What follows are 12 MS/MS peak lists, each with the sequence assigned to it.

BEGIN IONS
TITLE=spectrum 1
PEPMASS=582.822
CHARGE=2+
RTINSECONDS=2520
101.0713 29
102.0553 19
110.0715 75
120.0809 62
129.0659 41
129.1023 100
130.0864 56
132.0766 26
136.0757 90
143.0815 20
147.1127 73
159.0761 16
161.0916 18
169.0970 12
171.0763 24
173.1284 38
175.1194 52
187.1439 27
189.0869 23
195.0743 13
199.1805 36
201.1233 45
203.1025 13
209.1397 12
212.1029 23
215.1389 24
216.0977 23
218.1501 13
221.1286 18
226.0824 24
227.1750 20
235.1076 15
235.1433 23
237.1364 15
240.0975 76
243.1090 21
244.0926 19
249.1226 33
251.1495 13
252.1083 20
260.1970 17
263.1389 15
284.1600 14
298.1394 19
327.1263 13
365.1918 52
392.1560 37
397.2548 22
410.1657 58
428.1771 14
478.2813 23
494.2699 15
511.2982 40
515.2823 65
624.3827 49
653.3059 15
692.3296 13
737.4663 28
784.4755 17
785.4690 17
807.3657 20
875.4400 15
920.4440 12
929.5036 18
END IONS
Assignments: 147.1127 y1, 260.1970 y2, 397.2548 y3, 511.2982 y4, 624.3827 y5, 737.4663 y6, 240.0975 b2, 327.1263 b3, 428.1771 b4, 129.1023 y1-H2O, 130.0864 y1-NH3, 494.2699 y4-NH3, 410.1657 b4-H2O, 212.1029 a2, 365.1918 internal INH, 101.0713 imm(Q), 110.0715 imm(H)
Best hit: [Gln->pyro-Glu]-QQSTLINHIK
Estimated probability: 99%
Other contenders: none close
Theoretical neutral mass: 1163.6299 Da | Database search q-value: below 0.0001

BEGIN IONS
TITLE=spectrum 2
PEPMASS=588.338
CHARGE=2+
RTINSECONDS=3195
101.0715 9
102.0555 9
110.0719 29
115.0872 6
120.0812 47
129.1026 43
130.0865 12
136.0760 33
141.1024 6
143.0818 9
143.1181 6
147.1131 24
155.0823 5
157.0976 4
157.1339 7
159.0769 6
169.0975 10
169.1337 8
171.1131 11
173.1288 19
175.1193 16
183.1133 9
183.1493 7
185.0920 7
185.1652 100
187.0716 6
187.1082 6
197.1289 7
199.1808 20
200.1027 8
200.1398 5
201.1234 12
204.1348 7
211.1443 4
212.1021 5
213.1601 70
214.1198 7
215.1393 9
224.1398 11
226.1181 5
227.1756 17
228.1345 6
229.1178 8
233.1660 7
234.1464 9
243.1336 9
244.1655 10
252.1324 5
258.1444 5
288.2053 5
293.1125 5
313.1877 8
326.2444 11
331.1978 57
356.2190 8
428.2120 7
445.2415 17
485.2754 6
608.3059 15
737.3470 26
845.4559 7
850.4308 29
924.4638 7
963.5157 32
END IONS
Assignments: 147.1131 y1, 234.1464 y2, 331.1978 y3, 445.2415 y4, 608.3059 y5, 737.3470 y6, 850.4308 y7, 963.5157 y8, 213.1601 b2, 326.2444 b3, 129.1026 y1-H2O, 130.0865 y1-NH3, 313.1877 y3-H2O, 428.2120 y4-NH3, 185.1652 a2, 157.0976 internal PS-CO, 185.0920 internal PS, 199.1808 internal IL-CO, 212.1021 internal NP, 215.1393 internal LE-CO, 227.1756 internal IL, 243.1336 internal LE, 293.1125 internal EY, 356.2190 internal ILE, 102.0555 imm(E), 136.0760 imm(Y)
Best hit: IVILEYNPSK
Estimated probability: 99%
Other contenders: none close
Theoretical neutral mass: 1174.6598 Da | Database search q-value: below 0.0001

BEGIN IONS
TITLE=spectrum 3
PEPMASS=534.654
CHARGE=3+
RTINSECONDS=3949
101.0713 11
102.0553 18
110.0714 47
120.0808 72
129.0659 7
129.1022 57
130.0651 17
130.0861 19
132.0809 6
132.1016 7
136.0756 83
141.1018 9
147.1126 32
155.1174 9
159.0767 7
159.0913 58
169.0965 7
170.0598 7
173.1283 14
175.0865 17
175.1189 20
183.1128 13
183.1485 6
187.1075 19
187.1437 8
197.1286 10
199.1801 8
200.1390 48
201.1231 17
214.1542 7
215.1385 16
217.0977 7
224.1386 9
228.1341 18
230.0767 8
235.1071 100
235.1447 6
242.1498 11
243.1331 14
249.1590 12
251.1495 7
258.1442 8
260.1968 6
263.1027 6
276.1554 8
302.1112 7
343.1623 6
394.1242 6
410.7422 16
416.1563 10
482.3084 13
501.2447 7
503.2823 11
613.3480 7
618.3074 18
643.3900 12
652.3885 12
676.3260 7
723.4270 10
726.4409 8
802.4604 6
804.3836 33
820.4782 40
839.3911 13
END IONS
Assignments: 175.1189 y1, 652.3885 y6, 723.4270 y7, 820.4782 y8, 410.7422 y8²⁺, 187.1075 b2, 169.0965 b2-H2O, 101.0713 imm(Q), 110.0714 imm(H)
Best hit: VSIQQIIPAGGLHIR
Estimated probability: 90%
Other contenders: none close
Theoretical neutral mass: 1600.9413 Da | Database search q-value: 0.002

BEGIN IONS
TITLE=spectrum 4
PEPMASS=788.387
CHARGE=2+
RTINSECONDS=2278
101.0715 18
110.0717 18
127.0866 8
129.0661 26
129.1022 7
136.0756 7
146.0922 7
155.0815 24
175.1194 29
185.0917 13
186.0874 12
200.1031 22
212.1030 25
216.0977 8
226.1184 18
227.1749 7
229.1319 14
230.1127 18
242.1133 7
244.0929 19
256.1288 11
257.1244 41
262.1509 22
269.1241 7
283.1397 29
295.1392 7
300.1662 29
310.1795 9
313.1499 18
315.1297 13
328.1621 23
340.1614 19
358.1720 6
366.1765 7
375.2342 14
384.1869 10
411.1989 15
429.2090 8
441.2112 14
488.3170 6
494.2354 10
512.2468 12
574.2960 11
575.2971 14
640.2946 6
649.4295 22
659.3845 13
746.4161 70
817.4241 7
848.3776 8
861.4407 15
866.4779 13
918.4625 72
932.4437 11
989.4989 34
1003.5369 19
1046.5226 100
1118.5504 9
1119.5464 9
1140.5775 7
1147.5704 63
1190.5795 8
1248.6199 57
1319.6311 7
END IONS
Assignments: 175.1194 y1, 262.1509 y2, 375.2342 y3, 488.3170 y4, 659.3845 y6, 746.4161 y7, 861.4407 y8, 918.4625 y9, 989.4989 y10, 1046.5226 y11, 1147.5704 y12, 1248.6199 y13, 129.0661 b2, 200.1031 b3, 257.1244 b4, 328.1621 b5, 429.2090 b6, 411.1989 b6-H2O, 512.2468 b7-H2O, 101.0715 a2, 229.1319 a4, 300.1662 a5, 186.0874 internal GAG, 212.1030 internal GAT-H2O, 227.1749 internal LL, 230.1127 internal GAT, 244.0929 internal AGD
Best hit: GAAGATTGAGDSGNLLSR
Estimated probability: 99%
Other contenders: none close
Theoretical neutral mass: 1574.7649 Da | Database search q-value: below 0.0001

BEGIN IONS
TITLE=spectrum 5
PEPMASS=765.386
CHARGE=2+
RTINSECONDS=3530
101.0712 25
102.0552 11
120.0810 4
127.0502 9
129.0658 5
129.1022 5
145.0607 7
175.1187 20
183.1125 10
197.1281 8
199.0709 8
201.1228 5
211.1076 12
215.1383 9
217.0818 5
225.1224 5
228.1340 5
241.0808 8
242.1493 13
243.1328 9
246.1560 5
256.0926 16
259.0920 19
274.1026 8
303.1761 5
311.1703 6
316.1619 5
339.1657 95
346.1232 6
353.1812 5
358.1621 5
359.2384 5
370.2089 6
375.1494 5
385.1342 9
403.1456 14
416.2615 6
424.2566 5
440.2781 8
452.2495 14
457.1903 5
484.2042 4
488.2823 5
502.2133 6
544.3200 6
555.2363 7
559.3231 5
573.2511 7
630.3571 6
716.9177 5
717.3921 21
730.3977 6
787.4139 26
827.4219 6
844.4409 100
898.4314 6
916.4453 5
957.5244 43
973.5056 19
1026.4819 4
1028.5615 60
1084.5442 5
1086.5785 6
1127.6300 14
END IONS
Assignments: 175.1187 y1, 303.1761 y2, 416.2615 y3, 544.3200 y4, 730.3977 y5, 787.4139 y6, 844.4409 y7, 957.5244 y8, 1028.5615 y9, 1127.6300 y10, 145.0607 b2, 274.1026 b3, 403.1456 b4, 502.2133 b5, 573.2511 b6, 827.4219 y7-NH3, 127.0502 b2-H2O, 256.0926 b3-H2O, 385.1342 b4-H2O, 484.2042 b5-H2O, 555.2363 b6-H2O, 375.1494 a4, 199.0709 internal SE-H2O, 217.0818 internal SE, 228.1340 internal IGG, 241.0808 internal EE-H2O, 242.1493 internal QL, 259.0920 internal EE, 346.1232 internal SEE, 358.1621 internal EEV, 370.2089 internal QLQ, 101.0712 imm(Q), 102.0552 imm(E)
Best hit: GSEEVAIGGWQLQR
Estimated probability: 99%
Other contenders: none close
Theoretical neutral mass: 1528.7634 Da | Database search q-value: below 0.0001

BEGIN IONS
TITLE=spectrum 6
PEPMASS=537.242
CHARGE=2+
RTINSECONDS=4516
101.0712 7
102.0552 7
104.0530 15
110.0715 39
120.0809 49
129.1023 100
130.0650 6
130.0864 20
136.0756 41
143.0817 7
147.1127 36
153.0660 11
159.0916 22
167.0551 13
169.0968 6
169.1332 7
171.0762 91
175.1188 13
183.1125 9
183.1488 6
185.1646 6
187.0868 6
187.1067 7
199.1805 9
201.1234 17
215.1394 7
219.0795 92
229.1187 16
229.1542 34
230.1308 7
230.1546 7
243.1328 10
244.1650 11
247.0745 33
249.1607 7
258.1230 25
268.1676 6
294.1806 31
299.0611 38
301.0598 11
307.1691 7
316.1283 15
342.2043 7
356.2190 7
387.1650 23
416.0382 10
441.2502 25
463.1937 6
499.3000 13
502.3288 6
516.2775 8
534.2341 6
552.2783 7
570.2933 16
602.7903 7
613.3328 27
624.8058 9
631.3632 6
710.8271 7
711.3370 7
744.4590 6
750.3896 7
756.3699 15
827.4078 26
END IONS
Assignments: 147.1127 y1, 294.1806 y2, 441.2502 y3, 570.2933 y4, 756.3699 y5, 827.4078 y6, 247.0745 b2, 129.1023 y1-H2O, 130.0864 y1-NH3, 552.2783 y4-H2O, 219.0795 a2, 387.1650 internal AWE, 463.1937 internal WEF, 534.2341 internal AWEF, 102.0552 imm(E), 104.0530 imm(M), 120.0809 imm(F), 159.0916 imm(W)
Best hit: DMAWEFFK
Estimated probability: 99%
Other contenders: none close
Theoretical neutral mass: 1072.4688 Da | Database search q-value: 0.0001

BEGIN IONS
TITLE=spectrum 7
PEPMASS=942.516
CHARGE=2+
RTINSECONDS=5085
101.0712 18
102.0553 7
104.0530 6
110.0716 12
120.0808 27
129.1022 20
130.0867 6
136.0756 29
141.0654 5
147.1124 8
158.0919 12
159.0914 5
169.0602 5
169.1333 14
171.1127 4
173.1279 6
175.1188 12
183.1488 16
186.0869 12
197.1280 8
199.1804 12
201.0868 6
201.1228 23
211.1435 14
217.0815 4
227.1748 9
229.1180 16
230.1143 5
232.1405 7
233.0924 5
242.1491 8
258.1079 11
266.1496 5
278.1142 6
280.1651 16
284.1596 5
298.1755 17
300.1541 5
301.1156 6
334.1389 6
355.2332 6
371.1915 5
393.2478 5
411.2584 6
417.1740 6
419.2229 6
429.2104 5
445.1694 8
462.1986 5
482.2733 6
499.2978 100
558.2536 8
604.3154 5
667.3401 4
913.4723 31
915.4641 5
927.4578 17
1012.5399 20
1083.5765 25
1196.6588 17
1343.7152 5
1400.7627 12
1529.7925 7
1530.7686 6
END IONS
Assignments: 175.1188 y1, 499.2978 y4, 913.4723 y8, 1012.5399 y9, 1083.5765 y10, 1196.6588 y11, 1400.7627 y13, 1529.7925 y14, 227.1748 b2, 355.2332 b3, 158.0919 y1-NH3, 482.2733 y4-NH3, 199.1804 a2, 171.1127 internal AV, 183.1488 internal PL-CO, 201.1228 internal LD-CO, 211.1435 internal PL, 229.1180 internal LD, 230.1143 internal QE-CO, 242.1491 internal LQ, 258.1079 internal QE, 300.1541 internal GEL, 334.1389 internal EGF, 371.1915 internal LQE, 462.1986 internal QEGF, 101.0712 imm(Q), 102.0553 imm(E), 120.0808 imm(F)
Best hit: LLQEGFLAVGELDPLNR
Estimated probability: 99%
Other contenders: none close
Theoretical neutral mass: 1883.0153 Da | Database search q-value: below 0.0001

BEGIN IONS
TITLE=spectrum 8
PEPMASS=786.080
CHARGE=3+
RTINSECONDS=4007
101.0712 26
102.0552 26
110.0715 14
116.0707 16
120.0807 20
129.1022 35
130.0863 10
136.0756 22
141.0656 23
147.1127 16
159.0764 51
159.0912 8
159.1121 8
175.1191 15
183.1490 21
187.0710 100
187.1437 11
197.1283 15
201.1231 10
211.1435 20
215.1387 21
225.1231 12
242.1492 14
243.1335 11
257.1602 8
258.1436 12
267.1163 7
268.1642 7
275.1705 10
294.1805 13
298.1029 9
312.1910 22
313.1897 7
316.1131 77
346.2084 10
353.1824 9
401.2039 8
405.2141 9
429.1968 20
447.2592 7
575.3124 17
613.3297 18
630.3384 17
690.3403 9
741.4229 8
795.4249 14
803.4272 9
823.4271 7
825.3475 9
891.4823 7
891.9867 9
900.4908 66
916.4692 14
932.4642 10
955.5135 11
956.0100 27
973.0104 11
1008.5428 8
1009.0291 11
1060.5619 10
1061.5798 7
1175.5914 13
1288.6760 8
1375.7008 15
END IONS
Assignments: 147.1127 y1, 275.1705 y2, 346.2084 y3, 447.2592 y4, 575.3124 y5, 690.3403 y6, 803.4272 y7, 932.4642 y8, 1060.5619 y9, 1175.5914 y10, 1288.6760 y11, 1375.7008 y12, 795.4249 y14²⁺, 900.4908 y16²⁺, 187.0710 b2, 316.1131 b3, 429.1968 b4, 129.1022 y1-H2O, 130.0863 y1-NH3, 257.1602 y2-H2O, 258.1436 y2-NH3, 891.4823 y16-H2O²⁺, 891.9867 y16-NH3²⁺, 955.5135 y17-H2O²⁺, 956.0100 y17-NH3²⁺, 298.1029 b3-H2O, 159.0764 a2, 401.2039 a4, 183.1490 internal PL-CO, 187.1437 internal LT-CO, 197.1283 internal LT-H2O, 201.1231 internal LS, 211.1435 internal PL, 215.1387 internal LT, 225.1231 internal EL-H2O, 242.1492 internal LQ, 243.1335 internal EL, 294.1805 internal PLT-H2O, 312.1910 internal PLT, 101.0712 imm(Q), 102.0552 imm(E)
Best hit: GEELQPLTLSLDKELDQTAQK
Estimated probability: 99%
Other contenders: none close
Theoretical neutral mass: 2355.2169 Da | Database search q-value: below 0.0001

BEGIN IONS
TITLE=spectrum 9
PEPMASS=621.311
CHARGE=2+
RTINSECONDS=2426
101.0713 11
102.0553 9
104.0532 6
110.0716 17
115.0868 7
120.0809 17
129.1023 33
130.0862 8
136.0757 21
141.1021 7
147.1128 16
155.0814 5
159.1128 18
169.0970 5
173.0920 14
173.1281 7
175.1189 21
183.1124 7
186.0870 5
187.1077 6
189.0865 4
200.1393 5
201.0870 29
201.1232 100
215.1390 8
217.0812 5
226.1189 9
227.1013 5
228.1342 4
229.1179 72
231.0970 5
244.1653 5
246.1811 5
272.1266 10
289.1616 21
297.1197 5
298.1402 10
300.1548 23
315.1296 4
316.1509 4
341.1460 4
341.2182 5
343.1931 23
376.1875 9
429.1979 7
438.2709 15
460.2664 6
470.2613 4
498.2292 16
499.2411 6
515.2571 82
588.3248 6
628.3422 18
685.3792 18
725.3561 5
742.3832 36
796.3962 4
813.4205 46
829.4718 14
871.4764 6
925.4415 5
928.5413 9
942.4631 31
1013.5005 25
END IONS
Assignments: 175.1189 y1, 289.1616 y2, 515.2571 y4, 628.3422 y5, 742.3832 y6, 813.4205 y7, 942.4631 y8, 1013.5005 y9, 229.1179 b2, 300.1548 b3, 429.1979 b4, 498.2292 y4-NH3, 725.3561 y6-NH3, 796.3962 y7-NH3, 925.4415 y8-NH3, 201.1232 a2, 173.0920 internal AE-CO, 186.0870 internal AN, 200.1393 internal NL-CO, 201.0870 internal AE, 227.1013 internal PE, 228.1342 internal NL, 297.1197 internal EAN-H2O, 315.1296 internal EAN, 341.1460 internal PEN, 102.0553 imm(E)
Best hit: DLAEANLPENR
Estimated probability: 99%
Other contenders: none close
Theoretical neutral mass: 1240.6048 Da | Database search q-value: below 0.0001

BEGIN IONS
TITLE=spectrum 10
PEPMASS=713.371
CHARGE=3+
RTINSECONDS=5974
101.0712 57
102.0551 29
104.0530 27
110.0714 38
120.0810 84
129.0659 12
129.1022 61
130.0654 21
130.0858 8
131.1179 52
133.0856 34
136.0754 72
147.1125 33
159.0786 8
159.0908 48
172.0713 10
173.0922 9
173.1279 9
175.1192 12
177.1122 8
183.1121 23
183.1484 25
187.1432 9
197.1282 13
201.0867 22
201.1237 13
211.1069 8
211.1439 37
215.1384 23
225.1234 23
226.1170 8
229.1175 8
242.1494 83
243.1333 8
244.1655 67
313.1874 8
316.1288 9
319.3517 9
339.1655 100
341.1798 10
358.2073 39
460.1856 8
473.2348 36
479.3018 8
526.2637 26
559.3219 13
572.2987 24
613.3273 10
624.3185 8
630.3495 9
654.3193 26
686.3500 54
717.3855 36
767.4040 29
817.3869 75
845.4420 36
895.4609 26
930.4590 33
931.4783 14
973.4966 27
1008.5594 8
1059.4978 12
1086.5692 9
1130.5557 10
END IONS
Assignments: 147.1125 y1, 244.1655 y2, 358.2073 y3, 473.2348 y4, 572.2987 y5, 686.3500 y6, 817.3869 y7, 930.4590 y8, 1059.4978 y9, 1130.5557 y10, 242.1494 b2, 767.4040 b6, 895.4609 b7, 1008.5594 b8, 129.1022 y1-H2O, 130.0858 y1-NH3, 341.1798 y3-NH3, 613.3273 y11-H2O²⁺, 225.1234 b2-NH3, 313.1874 internal QLA, 460.1856 internal MNVD, 526.2637 internal PLWE, 654.3193 internal PLWEQ, 101.0712 imm(Q), 102.0551 imm(E), 104.0530 imm(M), 159.0908 imm(W)
Best hit: IQPLWEQLAEIMNVDNPK
Estimated probability: 99%
Other contenders: none close
Theoretical neutral mass: 2137.0878 Da | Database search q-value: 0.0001

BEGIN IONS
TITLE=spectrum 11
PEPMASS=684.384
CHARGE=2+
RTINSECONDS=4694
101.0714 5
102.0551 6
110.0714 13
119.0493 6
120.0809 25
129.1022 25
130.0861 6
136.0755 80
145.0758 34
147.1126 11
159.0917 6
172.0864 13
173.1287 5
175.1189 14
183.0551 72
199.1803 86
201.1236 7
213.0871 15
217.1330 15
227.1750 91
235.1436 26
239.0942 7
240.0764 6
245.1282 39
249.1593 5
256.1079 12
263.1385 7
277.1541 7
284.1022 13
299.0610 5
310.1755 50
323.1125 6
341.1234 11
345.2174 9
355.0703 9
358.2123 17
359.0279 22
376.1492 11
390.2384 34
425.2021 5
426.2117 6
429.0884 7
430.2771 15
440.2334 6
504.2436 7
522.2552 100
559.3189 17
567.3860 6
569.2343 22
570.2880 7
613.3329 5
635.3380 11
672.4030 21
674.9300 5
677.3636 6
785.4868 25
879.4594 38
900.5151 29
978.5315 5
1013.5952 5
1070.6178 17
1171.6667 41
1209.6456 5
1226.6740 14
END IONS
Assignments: 147.1126 y1, 310.1755 y2, 425.2021 y3, 522.2552 y4, 635.3380 y5, 879.4594 y7, 440.2334 y7²⁺, 978.5315 y8, 227.1750 b2, 390.2384 b3, 129.1022 y1-H2O, 130.0861 y1-NH3, 504.2436 y4-H2O, 199.1803 a2, 213.0871 internal PD, 217.1330 internal PF-CO, 235.1436 internal YV-CO, 245.1282 internal PF, 249.1593 internal IY-CO, 263.1385 internal YV, 277.1541 internal IY, 358.2123 internal PFI, 376.1492 internal PDY, 570.2880 internal PFIPD, 120.0809 imm(F), 136.0755 imm(Y)
Best hit: LIYVPFIPDYK
Estimated probability: 99%
Other contenders: none close
Theoretical neutral mass: 1366.7537 Da | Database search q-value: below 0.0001

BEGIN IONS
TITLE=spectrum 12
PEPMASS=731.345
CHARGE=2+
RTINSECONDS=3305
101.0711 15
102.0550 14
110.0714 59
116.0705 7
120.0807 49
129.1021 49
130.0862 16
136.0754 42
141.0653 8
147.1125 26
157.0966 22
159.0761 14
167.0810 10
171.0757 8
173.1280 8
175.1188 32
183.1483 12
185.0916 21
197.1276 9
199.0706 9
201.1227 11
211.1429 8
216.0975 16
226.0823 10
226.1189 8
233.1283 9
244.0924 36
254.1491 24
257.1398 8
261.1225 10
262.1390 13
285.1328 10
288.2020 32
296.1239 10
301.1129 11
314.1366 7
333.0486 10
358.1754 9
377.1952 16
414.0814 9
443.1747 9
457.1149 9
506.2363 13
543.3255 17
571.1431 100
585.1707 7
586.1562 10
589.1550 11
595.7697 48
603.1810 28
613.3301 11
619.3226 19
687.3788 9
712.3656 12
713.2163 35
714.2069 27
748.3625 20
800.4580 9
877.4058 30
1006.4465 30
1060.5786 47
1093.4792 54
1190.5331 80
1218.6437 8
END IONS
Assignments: 175.1188 y1, 377.1952 y3, 506.2363 y4, 619.3226 y5, 748.3625 y6, 877.4058 y7, 1006.4465 y8, 1093.4792 y9, 1190.5331 y10, 595.7697 y10²⁺, 159.0761 b2, 141.0653 b2-H2O, 254.1491 b3-H2O, 443.1747 internal PSEE, 102.0550 imm(E)
Best hit: GTLPSEEELEAMR
Estimated probability: 99%
Other contenders: none close
Theoretical neutral mass: 1460.6817 Da | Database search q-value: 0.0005

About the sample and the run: Source organism: Drosophila melanogaster. The peptides come from proteins digested with trypsin. Instrument: Q Exactive (fragmentation by HCD).